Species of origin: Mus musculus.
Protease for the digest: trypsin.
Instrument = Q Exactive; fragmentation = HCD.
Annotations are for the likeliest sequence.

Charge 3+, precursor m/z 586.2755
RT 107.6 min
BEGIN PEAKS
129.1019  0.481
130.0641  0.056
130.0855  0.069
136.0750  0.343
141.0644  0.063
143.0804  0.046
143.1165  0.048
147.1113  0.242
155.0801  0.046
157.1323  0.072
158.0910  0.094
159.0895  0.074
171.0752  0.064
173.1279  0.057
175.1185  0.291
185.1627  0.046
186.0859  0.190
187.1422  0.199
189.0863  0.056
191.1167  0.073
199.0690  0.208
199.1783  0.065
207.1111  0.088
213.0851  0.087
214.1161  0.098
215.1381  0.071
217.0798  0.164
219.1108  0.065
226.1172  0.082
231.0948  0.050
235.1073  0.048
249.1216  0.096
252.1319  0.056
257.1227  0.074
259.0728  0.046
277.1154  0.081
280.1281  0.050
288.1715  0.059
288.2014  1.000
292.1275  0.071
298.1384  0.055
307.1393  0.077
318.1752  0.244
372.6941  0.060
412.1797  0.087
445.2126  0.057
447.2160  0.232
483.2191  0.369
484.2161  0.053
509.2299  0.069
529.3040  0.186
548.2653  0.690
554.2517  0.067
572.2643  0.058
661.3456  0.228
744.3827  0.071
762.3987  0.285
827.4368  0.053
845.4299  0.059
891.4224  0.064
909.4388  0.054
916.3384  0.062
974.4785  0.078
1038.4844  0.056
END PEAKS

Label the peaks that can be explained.
y1 +K at 147.11, y3 +GN at 318.18, y4 +E at 447.22, y5 +T at 548.27, y6 +L at 661.35, y7 +T at 762.40, y8 +M[Oxidation] at 909.44, y9 +E at 1038.48, b2 +ES at 217.08, b6 at 572.26, y1-H2O at 129.10, y1-NH3 at 130.09, y7-H2O at 744.38, y7-H2O++ at 372.69, y8-CH4SO at 845.43, y8-H2O at 891.42, y9-CH4SO at 974.48, b2-H2O at 199.07, b3-H2O at 298.14, b4-H2O at 412.18, b5-H2O at 483.22, b6-H2O at 554.25, a2 at 189.09, NAA internal at 257.12

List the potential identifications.
- ESVNAAFEM[Oxidation]TLTEGNK	99%

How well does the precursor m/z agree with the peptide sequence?
The theoretical value, m/z 586.2735, yields a relative error of +3.5 ppm.

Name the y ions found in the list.
y1, y3, y4, y5, y6, y7, y8 and y9.

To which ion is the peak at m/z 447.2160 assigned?
The peak at m/z 447.2160 is assigned to y4, which represents the last 4 residues (EGNK), charge 1+.